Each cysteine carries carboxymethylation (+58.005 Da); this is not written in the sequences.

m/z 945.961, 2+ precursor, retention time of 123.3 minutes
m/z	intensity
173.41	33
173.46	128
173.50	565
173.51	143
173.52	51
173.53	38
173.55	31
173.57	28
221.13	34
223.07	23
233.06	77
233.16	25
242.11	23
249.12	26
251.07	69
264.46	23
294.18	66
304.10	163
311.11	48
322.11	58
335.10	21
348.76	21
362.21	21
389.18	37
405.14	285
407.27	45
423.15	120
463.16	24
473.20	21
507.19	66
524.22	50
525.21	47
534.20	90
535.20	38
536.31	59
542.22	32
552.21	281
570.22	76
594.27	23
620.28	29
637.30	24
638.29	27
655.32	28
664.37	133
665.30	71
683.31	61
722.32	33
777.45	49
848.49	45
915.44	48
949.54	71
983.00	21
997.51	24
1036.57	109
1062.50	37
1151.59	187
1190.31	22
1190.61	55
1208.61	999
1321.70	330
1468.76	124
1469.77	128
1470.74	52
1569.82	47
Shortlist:
1) M[+15.9949]SSTFIGN[+0.9840]STAIQELFK [99%]
Formula: C83H131N19O29S; Bond coverage: 13 of 16; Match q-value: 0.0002; Neutral mass: 1889.907 Da
Matched peaks:
m/z 221.13: int(TF-CO)
m/z 249.12: int(TF)
m/z 294.18: y2
m/z 304.10: b3-H2O
m/z 322.11: b3
m/z 362.21: int(TFI)
m/z 405.14: b4-H2O
m/z 407.27: y3
m/z 423.15: b4
m/z 536.31: y4
m/z 552.21: b5-H2O
m/z 570.22: b5
m/z 664.37: y5
m/z 665.30: b6-H2O
m/z 683.31: b6
m/z 722.32: b7-H2O
m/z 777.45: y6
m/z 848.49: y7
m/z 949.54: y8
m/z 1036.57: y9
m/z 1151.59: y10
m/z 1190.61: y11-H2O
m/z 1208.61: y11
m/z 1321.70: y12
m/z 1468.76: y13
m/z 1469.77: y13+i
m/z 1569.82: y14

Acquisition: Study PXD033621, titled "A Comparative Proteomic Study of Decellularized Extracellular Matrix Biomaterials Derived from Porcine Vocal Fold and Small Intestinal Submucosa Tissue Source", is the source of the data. The sample material stems from Sus scrofa. Recorded for this sample: material: small intestinal submucosa; treatment: decellularized (commercial). enzyme=trypsin. MS used: Orbitrap Fusion.